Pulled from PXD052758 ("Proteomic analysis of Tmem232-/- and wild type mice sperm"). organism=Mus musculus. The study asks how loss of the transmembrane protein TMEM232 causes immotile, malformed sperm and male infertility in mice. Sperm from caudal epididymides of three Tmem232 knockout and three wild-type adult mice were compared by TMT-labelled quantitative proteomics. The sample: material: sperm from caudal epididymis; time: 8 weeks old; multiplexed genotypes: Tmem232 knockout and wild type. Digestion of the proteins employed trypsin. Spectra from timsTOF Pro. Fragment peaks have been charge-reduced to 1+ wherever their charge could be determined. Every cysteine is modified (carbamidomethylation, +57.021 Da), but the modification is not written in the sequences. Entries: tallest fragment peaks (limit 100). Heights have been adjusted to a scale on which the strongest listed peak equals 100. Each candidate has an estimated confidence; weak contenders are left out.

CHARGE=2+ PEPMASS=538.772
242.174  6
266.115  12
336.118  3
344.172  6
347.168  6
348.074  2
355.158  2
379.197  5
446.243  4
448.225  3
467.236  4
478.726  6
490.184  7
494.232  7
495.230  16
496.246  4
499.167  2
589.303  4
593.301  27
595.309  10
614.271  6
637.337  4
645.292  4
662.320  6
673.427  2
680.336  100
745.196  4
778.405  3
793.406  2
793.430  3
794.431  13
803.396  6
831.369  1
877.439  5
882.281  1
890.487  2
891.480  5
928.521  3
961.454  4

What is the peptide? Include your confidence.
{"EGPLSVFGDR": 0.99}

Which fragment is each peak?
266.115,b3-18
347.168,y3
379.197,b4-18
494.232,y4
593.301,y5
662.320,y6-18
680.336,y6
793.430,y7
890.487,y8

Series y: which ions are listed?
y3, y4, y5, y6, y7 and y8.

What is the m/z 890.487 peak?
The ion at m/z 890.487 is y8, corresponding to the last 8 residues (PLSVFGDR), charge 1+.

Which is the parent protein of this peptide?
T-complex protein 1 subunit alpha (Tcp1, P11983), residues 2 to 11.